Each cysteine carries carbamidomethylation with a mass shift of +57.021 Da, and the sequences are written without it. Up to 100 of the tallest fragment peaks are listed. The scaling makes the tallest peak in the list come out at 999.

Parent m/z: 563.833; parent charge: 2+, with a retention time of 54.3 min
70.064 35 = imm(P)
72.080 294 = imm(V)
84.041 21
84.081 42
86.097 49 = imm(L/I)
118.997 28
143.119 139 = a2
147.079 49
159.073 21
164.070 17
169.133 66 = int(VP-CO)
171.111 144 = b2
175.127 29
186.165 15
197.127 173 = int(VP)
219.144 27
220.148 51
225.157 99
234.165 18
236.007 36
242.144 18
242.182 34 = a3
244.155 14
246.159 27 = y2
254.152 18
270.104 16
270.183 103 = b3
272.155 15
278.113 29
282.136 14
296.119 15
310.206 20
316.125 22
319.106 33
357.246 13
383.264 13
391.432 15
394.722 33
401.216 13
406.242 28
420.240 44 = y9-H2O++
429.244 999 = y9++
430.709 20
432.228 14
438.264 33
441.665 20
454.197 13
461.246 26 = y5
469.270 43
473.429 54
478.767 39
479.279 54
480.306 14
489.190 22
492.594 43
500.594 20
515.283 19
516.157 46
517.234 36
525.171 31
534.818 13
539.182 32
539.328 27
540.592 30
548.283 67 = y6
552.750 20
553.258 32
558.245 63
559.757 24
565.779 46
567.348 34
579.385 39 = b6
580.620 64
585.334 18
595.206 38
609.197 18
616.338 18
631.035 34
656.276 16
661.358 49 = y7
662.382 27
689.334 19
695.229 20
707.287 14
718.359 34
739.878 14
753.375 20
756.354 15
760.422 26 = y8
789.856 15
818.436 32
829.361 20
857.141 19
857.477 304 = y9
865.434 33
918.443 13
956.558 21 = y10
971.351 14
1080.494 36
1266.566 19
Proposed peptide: GLVPVLSAGSAR
Confidence: 99%
PTMs: none | Theoretical neutral mass: 1125.6506 Da | Share of listed intensity explained: 55% | Cleavages seen: 7 of 11 | Precursor neutral mass: 1125.651 Da | Order not fixed by the main ion series: G1-L2, A8-S10, A11-R12

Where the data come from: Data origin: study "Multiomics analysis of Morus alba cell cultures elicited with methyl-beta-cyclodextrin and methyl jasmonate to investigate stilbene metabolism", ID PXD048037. The sample originates from Morus alba. The peptides result from digestion with trypsin. Which instrument and fragmentation? 6550 iFunnel Q-TOF LC/MS and CID.